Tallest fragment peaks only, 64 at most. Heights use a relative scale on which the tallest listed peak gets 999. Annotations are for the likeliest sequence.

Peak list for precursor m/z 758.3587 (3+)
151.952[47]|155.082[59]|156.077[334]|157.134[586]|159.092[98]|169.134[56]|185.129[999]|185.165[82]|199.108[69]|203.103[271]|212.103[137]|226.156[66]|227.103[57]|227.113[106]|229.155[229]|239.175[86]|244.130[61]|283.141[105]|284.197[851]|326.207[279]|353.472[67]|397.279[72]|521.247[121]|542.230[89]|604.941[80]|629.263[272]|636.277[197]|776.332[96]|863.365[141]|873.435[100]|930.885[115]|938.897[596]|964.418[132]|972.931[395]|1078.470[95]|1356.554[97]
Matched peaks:
156.08  y1 +H
227.11  y2 +A
542.23  y5 +NSN
629.26  y6 +S
776.33  y7 +F
863.37  y8 +S
964.42  y9 +T
1356.55  y12 +DYN
938.90  y17^2+
185.13  b2 +AI
284.20  b3 +V
397.28  b4 +L
157.13  a2
212.10  PN internal
283.14  PNA internal
521.25  PNATH internal
636.28  PNATHD internal
Likeliest peptide: AIVLPNATHDYNTSFSNSNAH
Probability: 99%
Runners-up: nothing close
Monoisotopic mass: 2272.0509 Da
Mass error: +1.5 ppm
Backbone bonds with an ion: 11 of 20
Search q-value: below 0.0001
Protein match: Semaphorin-6D (Sema6d, Q76KF0)
Protein positions: 827-847
Protein's organism: Mus musculus
Precursor neutral mass: 2272.054 Da

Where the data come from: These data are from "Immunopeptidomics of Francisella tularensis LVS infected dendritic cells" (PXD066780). The analysis was done without digesting the sample with a protease. Instrument: Q Exactive.